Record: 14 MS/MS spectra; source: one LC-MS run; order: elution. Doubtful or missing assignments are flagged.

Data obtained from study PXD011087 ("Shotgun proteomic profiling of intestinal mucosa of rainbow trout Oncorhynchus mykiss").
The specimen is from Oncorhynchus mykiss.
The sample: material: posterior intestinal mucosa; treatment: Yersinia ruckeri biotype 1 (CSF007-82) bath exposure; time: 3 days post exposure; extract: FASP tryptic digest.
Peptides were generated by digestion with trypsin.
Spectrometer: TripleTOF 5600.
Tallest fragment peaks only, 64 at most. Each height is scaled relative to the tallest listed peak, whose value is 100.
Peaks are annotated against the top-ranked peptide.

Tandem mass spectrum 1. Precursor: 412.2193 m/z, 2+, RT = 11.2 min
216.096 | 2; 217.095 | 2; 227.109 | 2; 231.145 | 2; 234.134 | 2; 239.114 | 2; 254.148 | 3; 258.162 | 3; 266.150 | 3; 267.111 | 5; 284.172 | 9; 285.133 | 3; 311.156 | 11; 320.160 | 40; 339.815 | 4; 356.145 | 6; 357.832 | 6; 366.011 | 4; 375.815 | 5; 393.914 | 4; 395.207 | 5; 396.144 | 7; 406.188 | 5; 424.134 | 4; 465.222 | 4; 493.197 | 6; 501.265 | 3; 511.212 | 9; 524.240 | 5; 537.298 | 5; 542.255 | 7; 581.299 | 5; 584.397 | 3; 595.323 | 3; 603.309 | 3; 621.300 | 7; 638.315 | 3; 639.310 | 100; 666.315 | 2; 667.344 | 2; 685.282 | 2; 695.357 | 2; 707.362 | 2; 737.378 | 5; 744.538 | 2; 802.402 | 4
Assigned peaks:
y2	284.17
y4	542.26
y5	639.31
y5++	320.16
y3-H2O	395.21
y4-H2O	524.24
y5-H2O	621.30
y5-H2O++	311.16
internal EH-CO	239.11
internal EH	267.11
internal PEE	356.15
Candidate sequences:
* AIPEEHK (very low)

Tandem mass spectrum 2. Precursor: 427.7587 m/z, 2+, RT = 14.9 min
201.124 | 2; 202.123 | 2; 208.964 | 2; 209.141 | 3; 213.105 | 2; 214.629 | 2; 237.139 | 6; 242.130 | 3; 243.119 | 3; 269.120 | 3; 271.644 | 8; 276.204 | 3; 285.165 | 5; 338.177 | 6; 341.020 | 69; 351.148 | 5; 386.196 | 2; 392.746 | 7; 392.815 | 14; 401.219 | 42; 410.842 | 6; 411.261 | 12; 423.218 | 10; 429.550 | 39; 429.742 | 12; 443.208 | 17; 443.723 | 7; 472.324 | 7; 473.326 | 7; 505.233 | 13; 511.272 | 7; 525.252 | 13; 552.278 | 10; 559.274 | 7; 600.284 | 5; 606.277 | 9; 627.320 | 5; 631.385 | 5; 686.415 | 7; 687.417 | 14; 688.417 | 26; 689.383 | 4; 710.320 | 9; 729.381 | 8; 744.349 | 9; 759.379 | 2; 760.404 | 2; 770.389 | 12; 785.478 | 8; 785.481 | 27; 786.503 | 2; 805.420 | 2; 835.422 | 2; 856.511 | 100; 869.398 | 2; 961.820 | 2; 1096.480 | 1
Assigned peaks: no ion series assigned
Candidate sequences: unidentified

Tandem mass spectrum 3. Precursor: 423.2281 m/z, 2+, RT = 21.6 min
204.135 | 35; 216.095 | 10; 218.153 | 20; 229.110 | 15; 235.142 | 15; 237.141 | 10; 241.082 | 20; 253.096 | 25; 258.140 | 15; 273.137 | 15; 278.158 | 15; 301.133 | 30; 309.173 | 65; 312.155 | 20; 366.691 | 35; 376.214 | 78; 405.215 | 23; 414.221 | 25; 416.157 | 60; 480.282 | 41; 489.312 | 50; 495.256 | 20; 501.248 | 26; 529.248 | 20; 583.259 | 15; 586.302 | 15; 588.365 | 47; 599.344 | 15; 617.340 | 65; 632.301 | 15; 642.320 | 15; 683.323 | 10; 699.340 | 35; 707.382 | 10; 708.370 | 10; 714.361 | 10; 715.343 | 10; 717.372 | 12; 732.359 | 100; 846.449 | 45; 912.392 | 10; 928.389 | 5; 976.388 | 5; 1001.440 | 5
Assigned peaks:
y2	204.14
y4	480.28
y5	617.34
y5++	309.17
y6	732.36
y6++	366.69
b4	529.25
b5	642.32
b6	699.34
y6-H2O	714.36
y6-NH3	715.34
a4	501.25
prec-H2O++	414.22
internal DHY	416.16
Candidate sequences:
* IDHYLGK (fairly high)
Molecular formula: C39H60N10O11
Precursor mass error: -3.1 ppm
Share of listed intensity explained: 47%
Bonds covered: 6 of 6
Stretches of unproven order: none

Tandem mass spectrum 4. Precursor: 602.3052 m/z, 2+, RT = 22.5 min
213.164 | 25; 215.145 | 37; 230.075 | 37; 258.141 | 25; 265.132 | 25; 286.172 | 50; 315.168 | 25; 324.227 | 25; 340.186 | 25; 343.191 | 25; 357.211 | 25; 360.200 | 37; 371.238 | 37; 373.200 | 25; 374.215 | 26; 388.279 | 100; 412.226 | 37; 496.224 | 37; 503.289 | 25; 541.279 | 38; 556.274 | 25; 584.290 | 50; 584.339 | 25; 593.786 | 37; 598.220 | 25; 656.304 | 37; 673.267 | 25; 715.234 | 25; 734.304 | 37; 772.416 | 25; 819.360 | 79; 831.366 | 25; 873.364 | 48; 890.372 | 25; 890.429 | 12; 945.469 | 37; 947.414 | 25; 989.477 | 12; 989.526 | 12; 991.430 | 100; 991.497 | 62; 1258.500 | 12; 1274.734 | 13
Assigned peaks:
y3	412.23
y4	541.28
y5	656.30
y6	819.36
y8	991.43
y8++	496.22
y2-NH3	258.14
y7-NH3	873.36
prec-NH3++	593.79
Candidate sequences:
* LVTAYDEHQK (fairly high)
Molecular formula: C53H82N14O18
Precursor mass error: +2.2 ppm
Share of listed intensity explained: 30%
Bonds covered: 5 of 9
Stretches of unproven order: L1-V2, T3-A4, H8-K10

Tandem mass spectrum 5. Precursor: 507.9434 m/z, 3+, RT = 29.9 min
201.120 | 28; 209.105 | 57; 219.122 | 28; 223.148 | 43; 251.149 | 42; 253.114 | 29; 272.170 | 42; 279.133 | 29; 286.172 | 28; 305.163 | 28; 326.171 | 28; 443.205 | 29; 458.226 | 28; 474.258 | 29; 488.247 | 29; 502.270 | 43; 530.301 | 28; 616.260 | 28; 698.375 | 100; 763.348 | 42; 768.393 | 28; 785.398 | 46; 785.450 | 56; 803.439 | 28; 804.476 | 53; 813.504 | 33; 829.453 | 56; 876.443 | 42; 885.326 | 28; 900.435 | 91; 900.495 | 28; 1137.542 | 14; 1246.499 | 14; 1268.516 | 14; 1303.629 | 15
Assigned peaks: no ion series assigned
Candidate sequences: unidentified

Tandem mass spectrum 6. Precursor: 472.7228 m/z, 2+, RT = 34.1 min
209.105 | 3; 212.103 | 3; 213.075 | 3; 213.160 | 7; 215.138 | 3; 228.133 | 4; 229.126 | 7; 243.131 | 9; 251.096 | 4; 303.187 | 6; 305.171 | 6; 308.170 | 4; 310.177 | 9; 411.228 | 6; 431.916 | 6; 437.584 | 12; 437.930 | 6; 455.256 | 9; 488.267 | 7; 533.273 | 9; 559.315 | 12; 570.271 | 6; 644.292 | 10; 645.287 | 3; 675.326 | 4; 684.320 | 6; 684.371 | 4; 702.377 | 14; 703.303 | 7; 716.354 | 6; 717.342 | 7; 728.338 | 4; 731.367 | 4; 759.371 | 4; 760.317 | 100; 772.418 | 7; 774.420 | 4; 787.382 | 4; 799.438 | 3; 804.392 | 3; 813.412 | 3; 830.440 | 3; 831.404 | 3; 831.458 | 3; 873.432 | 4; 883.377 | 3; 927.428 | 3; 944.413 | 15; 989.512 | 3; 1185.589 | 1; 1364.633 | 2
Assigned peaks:
y2	310.18
y5	703.30
y6	760.32
Candidate sequences:
* ALGDYDYK (low)

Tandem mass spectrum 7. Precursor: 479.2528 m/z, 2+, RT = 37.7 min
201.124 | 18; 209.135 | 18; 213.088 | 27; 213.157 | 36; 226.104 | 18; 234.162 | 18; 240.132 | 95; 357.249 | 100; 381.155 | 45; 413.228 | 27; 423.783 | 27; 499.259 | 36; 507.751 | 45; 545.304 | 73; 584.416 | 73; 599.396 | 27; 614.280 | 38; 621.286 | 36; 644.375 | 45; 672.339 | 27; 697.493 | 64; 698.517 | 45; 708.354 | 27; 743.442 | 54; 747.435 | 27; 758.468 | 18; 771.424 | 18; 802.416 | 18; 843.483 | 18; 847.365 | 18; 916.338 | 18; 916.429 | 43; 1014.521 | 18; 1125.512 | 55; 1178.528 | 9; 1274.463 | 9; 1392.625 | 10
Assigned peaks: no ion series assigned
Candidate sequences: unassigned

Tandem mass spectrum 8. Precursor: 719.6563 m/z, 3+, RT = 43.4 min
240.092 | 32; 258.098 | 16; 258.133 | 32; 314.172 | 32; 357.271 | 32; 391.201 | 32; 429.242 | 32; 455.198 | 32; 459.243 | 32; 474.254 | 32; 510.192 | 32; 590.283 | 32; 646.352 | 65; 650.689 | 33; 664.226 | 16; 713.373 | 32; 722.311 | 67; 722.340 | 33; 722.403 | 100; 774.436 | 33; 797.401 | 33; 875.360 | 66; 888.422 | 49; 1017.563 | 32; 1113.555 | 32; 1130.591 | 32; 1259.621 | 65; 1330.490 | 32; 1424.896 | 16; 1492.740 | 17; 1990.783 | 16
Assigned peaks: no ion series assigned
Candidate sequences: not identified

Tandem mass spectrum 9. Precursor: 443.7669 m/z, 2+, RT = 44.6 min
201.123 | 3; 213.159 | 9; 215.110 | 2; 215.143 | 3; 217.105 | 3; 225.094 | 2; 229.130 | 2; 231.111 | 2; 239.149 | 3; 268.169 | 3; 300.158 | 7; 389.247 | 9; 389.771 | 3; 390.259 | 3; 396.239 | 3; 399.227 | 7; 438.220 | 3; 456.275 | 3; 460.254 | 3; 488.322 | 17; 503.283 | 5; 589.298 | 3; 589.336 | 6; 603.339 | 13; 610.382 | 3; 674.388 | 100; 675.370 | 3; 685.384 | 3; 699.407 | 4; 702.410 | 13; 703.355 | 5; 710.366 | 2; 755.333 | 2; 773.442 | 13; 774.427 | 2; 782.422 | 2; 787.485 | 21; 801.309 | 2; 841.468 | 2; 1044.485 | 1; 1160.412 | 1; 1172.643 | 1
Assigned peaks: no ion series assigned
Candidate sequences: no peptide assigned

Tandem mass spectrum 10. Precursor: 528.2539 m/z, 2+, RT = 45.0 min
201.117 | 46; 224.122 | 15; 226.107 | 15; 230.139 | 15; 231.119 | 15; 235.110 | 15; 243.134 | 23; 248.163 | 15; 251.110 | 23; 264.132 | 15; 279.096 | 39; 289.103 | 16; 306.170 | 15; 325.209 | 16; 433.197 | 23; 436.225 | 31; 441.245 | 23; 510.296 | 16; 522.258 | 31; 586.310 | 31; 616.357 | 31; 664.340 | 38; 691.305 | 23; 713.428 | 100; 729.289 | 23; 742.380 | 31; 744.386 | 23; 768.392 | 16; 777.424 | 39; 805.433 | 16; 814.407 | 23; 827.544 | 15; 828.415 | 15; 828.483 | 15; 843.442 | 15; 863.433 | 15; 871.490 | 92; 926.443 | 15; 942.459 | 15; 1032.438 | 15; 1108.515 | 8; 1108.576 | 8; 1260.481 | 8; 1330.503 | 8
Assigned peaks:
y2	248.16
y4	436.23
y6	664.34
y7	777.42
b2	279.10
Candidate sequences:
* DYIEVMGTK (medium)

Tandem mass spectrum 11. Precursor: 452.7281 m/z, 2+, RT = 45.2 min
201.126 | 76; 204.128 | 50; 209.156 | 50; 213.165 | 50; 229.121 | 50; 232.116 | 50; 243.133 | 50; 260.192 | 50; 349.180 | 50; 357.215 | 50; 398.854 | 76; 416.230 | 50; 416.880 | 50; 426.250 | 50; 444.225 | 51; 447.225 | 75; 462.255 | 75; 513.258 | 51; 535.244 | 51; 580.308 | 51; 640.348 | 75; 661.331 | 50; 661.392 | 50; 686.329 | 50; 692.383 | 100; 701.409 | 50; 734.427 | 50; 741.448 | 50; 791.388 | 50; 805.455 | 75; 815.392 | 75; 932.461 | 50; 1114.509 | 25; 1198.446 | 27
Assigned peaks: no ion series assigned
Candidate sequences: no peptide assigned

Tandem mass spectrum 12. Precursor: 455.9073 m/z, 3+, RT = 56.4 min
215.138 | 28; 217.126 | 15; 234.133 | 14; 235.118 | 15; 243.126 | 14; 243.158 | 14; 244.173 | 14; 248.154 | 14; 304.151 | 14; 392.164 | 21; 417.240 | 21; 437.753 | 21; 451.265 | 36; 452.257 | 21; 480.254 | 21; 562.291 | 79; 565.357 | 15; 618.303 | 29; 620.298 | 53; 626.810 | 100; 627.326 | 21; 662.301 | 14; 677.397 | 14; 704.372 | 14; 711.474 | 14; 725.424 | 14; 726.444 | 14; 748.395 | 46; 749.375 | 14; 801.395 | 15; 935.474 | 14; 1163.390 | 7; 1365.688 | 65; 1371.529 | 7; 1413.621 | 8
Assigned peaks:
y5	620.30
y6	748.40
y9++	562.29
y10++	626.81
b5	618.30
a2	215.14
prec	1365.69
Candidate sequences:
* LEDFLKGEWTK (fairly high)
Molecular formula: C64H96N14O19
Precursor mass error: +1.8 ppm
Share of listed intensity explained: 47%
Bonds covered: 4 of 10
Stretches of unproven order: D3-L5, G7-K11

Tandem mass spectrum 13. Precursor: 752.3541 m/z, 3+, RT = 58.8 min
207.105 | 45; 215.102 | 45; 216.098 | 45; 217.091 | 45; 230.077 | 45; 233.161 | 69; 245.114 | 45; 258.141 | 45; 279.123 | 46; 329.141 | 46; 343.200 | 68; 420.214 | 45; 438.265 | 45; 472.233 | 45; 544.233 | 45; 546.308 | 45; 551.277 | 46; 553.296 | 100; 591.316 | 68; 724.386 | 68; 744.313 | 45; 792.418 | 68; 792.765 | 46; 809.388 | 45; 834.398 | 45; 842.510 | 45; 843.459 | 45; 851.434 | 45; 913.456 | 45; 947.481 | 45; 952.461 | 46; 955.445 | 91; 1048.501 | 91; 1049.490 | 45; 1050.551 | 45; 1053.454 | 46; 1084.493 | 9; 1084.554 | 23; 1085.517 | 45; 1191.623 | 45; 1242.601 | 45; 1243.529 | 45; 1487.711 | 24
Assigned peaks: no ion series assigned
Candidate sequences: no confident match

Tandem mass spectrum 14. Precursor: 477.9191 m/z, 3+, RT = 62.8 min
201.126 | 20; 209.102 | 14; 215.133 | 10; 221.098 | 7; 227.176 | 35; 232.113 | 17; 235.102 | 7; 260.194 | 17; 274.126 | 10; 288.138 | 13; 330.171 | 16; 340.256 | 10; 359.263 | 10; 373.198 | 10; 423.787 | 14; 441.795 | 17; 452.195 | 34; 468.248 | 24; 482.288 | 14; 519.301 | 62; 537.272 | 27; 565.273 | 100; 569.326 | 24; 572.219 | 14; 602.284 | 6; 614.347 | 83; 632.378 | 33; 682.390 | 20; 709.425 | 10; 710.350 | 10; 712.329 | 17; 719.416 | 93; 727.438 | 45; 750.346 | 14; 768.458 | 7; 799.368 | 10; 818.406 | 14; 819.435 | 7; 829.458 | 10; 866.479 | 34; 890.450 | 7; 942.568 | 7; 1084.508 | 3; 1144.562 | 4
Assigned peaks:
y2	260.19
y3	359.26
y4	519.30
y5	632.38
y6	719.42
y7	866.48
b2	209.10
b5	452.20
b6	565.27
b7	712.33
b8	799.37
Candidate sequences:
* AHEGGIFSLC[+57.0215]VLK picked at isotope +1 (fairly high)
Molecular formula: C64H103N17O18S
Share of listed intensity explained: 44%
Bonds covered: 8 of 12
Stretches of unproven order: A1-H2, E3-G5, L12-K13